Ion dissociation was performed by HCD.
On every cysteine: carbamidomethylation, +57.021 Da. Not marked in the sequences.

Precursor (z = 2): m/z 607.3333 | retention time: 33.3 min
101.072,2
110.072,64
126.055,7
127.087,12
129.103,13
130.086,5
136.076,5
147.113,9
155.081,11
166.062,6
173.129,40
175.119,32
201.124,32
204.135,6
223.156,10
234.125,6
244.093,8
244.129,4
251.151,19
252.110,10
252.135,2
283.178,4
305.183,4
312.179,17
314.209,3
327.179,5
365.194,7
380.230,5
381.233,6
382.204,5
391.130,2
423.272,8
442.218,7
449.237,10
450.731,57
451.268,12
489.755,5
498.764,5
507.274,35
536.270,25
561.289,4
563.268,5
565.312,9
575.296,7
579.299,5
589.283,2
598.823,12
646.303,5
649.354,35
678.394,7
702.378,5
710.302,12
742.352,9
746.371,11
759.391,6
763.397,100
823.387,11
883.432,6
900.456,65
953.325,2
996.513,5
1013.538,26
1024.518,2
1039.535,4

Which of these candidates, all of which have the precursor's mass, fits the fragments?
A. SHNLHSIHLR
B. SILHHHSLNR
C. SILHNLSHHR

Choice C, SILHNLSHHR. b and y ions with a match: 3 for A, 11 for B and 17 for C.

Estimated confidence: 0.99
Peaks accounted for:
Imm-H 110.07
a2 173.13
y1 175.12
b2 201.12
int(LH-28) 223.16
int(LH) 251.15
int(HN) 252.11
y2 312.18
b3 314.21
int(LHN) 365.19
y6(2+) 382.20
a4 423.27
y7-17(2+) 442.22
y3 449.24
y7(2+) 450.73
b4 451.27
y8-17(2+) 498.76
y8(2+) 507.27
y4 536.27
b5 565.31
parent-17(2+) 598.82
y5 649.35
b6 678.39
y6-17 746.37
y6 763.40
y7-17 883.43
y7 900.46
y8-17 996.51
y8 1013.54
b9 1039.54